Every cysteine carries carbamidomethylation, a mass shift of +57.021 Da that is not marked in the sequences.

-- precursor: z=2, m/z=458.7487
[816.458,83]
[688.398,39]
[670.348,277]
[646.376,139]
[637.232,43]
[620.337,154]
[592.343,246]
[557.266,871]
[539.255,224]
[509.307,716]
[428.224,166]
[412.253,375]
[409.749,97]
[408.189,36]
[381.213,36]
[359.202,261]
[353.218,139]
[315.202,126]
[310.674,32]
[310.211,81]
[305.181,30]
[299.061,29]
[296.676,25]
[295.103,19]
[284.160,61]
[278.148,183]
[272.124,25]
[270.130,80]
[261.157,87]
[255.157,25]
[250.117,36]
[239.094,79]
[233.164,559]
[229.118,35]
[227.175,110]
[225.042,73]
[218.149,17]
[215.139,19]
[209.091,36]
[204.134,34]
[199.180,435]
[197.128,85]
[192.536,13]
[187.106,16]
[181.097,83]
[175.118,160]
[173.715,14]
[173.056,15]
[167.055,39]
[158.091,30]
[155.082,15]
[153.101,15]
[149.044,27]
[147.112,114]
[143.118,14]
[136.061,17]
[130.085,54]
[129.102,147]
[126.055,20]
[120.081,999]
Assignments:
| m/z | ion |
|---|---|
| 147.11 | y1 +K |
| 218.15 | y2 +A |
| 315.20 | y3 +P |
| 412.25 | y4 +P |
| 509.31 | y5 +P |
| 255.16 | y5++ |
| 227.18 | b2 +II |
| 408.19 | b3 +T[Phospho] |
| 129.10 | y1-H2O |
| 130.09 | y1-NH3 |
| 592.34 | y6-H3PO4 |
| 296.68 | y6-H3PO4++ |
| 353.22 | y7-H3PO4++ |
| 310.21 | b3-H3PO4 |
| 199.18 | a2 |
Peptide: IIT[Phospho]PPPAK
Reliability: 99%
Could also be: none
Modifications: phosphorylation on T3 | Molecular formula: C40H70N9O13P | Cleavages seen: 6 of 7 | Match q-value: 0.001 | Cleavage: one end was not made by the enzyme

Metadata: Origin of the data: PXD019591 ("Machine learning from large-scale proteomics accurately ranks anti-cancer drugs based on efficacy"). The sample comes from Homo sapiens. Recorded for this sample: material: cancer cell line. Peptides were generated by digestion with trypsin. Instrument for these spectra: Q Exactive Plus.